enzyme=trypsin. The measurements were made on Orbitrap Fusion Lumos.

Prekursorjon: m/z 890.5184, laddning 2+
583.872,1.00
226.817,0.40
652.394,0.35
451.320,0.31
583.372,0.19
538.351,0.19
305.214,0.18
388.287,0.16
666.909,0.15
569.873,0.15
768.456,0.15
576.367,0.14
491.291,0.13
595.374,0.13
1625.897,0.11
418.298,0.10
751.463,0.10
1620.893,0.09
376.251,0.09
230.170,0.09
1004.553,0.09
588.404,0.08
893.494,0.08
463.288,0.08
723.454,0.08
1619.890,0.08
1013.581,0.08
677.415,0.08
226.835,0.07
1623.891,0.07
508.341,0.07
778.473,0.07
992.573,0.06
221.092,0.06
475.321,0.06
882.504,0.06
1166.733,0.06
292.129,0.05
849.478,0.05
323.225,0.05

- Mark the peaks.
  451.32: y(1)
508.34: y(2)
768.46: y(4)
882.50: y(5)
418.30: b(1)
475.32: b(2)
588.40: b(3)
751.46: b(4)
305.21: cleaved tag

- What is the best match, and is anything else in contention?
  [+304.2071]-LGLYFNPYGK[+304.2071]
Confidence: near certain